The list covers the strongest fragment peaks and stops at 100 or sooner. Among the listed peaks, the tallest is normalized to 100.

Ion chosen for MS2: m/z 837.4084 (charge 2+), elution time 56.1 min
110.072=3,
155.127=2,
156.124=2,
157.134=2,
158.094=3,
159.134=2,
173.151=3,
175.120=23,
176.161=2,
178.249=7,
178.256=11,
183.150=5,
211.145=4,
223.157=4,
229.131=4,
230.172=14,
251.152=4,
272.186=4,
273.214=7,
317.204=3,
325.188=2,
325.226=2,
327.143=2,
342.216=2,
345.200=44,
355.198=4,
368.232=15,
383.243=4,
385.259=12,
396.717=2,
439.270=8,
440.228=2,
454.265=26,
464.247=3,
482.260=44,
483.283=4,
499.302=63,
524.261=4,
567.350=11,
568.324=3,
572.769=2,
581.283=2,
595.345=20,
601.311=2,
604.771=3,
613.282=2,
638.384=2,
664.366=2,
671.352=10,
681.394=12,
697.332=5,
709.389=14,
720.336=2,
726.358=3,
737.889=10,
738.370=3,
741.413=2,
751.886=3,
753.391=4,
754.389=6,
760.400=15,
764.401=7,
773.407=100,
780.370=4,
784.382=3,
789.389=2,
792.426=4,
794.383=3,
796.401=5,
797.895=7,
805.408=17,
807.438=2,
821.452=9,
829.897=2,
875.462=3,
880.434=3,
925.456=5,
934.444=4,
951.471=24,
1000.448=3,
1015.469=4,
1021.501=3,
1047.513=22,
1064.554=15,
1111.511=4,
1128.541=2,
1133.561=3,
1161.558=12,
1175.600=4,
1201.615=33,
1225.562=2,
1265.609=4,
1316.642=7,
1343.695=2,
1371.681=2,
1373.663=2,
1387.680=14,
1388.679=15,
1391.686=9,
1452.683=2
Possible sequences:
- [TMT6plex]-DHINM[Oxidation]M[Oxidation]GDNPLR (very high, 99%)
Modifications: a TMT 6/10/11-plex tag on the N-terminus, oxidation on M5 and oxidation on M6 | Chemical formula: C65[13C]4H113N20[15N]O23S2 | Intensity explained: 42% | Cleavages seen: 8 of 11 | Protein match: Purine nucleoside phosphorylase (Dhaf_3448, B8FPN4) | Protein positions: 135-146 | Measured neutral mass: 1672.802 Da
Fragment matches: y1 (175.120), y3 (385.259), y4 (499.302), y6 (671.352), b1 (345.200), b2 (482.260), b3 (595.345), b4 (709.389), y1-NH3 (158.094), y3-NH3 (368.232), y7-CH4SO (754.389), y9-CH4SO (1015.469), y11-CH4SO (1265.609), b2-H2O (464.247), b5-CH4SO (792.426), b8-CH4SO (1111.511), b9-CH4SO (1225.562), a1 (317.204), a2 (454.265), a3 (567.350), a4 (681.394), precursor-CH4SO²⁺ (805.408), int NPL (325.188), immonium H (110.072), cleaved tag (230.172)

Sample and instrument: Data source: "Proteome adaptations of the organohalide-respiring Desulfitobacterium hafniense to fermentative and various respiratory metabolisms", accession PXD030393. The sample analysed here came from Desulfitobacterium hafniense DCB-2. The peptides result from digestion with trypsin. Measured on Orbitrap Fusion Lumos (HCD).